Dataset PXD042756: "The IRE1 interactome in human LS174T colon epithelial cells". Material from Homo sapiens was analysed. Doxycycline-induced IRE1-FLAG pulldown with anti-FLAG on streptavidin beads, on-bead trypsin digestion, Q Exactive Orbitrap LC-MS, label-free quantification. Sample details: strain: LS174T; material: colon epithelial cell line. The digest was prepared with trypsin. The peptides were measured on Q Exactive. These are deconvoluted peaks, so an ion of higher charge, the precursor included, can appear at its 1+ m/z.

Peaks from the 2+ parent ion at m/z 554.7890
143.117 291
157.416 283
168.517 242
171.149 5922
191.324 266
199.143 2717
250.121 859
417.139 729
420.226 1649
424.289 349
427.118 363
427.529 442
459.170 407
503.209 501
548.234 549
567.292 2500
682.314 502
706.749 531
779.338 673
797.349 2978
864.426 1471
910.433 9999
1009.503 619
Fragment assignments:
mz,ion
171.149,a2
199.143,b2
250.121,y2
420.226,y4
567.292,y5
682.314,y6
779.338,y7-H2O
797.349,y7
910.433,y8
1009.503,y9
Candidate sequences:
1. VVLS(+27.99)DFGLCK (90%)
Precursor error: +0.0 ppm
Intensity explained: 82%
Bond coverage: 7 of 9
Species: Homo sapiens
Observed mass: 1107.563 Da
Stretches of unproven order: G7-L8, C9-K10